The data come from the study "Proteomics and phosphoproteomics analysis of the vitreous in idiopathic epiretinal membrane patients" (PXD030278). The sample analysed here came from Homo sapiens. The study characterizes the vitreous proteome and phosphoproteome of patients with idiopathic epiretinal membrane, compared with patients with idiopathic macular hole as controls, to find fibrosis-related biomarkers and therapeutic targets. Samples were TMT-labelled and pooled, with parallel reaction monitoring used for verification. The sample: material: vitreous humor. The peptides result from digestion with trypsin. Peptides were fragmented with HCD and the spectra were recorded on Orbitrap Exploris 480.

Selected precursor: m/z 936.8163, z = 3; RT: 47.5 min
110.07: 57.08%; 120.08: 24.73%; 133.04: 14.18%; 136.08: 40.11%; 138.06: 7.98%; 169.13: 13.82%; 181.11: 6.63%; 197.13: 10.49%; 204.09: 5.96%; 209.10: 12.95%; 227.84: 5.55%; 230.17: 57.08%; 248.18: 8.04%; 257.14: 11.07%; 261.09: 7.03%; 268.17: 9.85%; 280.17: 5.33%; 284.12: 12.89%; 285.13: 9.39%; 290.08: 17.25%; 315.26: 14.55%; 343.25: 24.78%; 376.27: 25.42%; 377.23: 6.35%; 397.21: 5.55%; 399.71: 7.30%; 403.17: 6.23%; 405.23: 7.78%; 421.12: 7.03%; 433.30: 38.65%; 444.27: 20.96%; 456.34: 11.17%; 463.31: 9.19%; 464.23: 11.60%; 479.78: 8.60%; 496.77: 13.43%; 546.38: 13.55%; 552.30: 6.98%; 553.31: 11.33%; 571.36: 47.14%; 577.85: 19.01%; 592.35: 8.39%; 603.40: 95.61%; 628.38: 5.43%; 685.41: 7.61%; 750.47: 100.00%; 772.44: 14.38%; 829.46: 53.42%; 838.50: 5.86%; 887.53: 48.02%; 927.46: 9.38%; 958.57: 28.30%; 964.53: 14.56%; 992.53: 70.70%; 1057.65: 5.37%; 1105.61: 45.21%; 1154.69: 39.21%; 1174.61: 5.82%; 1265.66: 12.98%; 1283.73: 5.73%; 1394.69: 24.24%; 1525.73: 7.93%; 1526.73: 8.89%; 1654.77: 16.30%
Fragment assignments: {"750.47": "y5", "603.40": "y4", "992.53": "b8", "110.07": "Imm-H", "230.17": "tag ion", "829.46": "b7", "887.53": "y6", "571.36": "b3", "1105.61": "b9", "136.08": "Imm-Y", "1154.69": "y9", "433.30": "y2", "958.57": "y7", "376.27": "y1", "343.25": "b1", "120.08": "Imm-F", "1394.69": "b11", "444.27": "y6(2+)", "577.85": "y9(2+)", "290.08": "int. C(cam)E", "1654.77": "b13", "964.53": "a8", "315.26": "a1", "772.44": "b6", "133.04": "Imm-C(cam)", "169.13": "int. PV-28", "546.38": "y3", "1265.66": "b10", "209.10": "int. AH", "456.34": "b2", "257.14": "int. HF-28", "197.13": "int. PV", "268.17": "int. PVA", "285.13": "int. HF", "1526.73": "b12 13C", "479.78": "y7(2+)", "1525.73": "b12", "405.23": "int. PVAH", "685.41": "b5", "421.12": "int. C(cam)EM", "261.09": "int. EM", "552.30": "int. PVAHF", "181.11": "int. AH-28", "403.17": "int. LC(cam)E", "1283.73": "y10", "628.38": "b4", "1057.65": "y8"}
Ranked matches:
#1 (tmt)-IIDGGSGYLC(cam)EMEPVAHFGLGK(tmt) 99%
Modified residues: a TMT 6/10/11-plex tag on the N-terminus, carbamidomethylation on C10 and a TMT 6/10/11-plex tag on K22
Chemical formula: C120[13C]8H200N28[15N]2O36S2
Explained intensity: 89%
Cleavages seen: 21 of 21
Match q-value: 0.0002
Source protein: Cartilage acidic protein 1 (CRTAC1, Q9NQ79)
Species: Homo sapiens
Neutral mass: 2807.427 Da
Residues the ladder does not order: none